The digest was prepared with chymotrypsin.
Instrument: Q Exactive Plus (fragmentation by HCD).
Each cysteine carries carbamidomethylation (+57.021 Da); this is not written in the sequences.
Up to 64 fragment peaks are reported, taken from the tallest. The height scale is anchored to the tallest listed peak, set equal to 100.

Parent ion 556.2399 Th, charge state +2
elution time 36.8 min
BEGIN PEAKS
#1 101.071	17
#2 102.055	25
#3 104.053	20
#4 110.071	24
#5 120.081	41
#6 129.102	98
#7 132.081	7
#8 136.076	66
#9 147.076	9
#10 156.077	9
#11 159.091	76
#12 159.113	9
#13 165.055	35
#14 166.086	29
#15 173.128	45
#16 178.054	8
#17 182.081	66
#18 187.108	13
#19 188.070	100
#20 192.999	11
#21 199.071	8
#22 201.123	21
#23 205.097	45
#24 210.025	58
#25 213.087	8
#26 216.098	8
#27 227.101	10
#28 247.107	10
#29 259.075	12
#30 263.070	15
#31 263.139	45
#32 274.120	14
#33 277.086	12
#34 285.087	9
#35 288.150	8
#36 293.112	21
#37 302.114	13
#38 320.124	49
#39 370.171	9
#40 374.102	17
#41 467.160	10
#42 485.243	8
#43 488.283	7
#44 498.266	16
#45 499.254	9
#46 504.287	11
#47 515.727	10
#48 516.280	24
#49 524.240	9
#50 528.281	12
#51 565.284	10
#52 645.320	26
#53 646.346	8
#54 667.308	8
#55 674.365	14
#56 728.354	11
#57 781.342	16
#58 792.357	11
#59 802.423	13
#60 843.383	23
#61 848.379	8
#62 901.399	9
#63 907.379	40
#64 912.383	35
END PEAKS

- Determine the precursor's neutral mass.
  1110.465 Da = 2 × (m/z − 1.00728).

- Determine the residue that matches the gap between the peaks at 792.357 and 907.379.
  Here the gap is 115.022, a match for aspartate (D) with its residue mass of 115.027.

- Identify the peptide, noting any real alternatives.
  KSNSVEM[+15.9949]DW, 0.99

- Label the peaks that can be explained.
  imm E (102.06); imm M (104.05); imm W (159.09); y1+ (205.10); y2-H2O+ (302.11); y2+ (320.12); y3+ (467.16); a5+ (488.28); b5-H2O+ (498.27); b5-NH3+ (499.25); b5+ (516.28); precursor-CH4SO++ (524.24); b6+ (645.32); b7-CH4SO+ (728.35); b7+ (792.36); b8-CH4SO+ (843.38); b8+ (907.38)

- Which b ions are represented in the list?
  b5, b6, b7 and b8.

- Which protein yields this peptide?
  Heterogeneous nuclear ribonucleoprotein H2 (HNRNPH2, P55795), residues 87 to 95.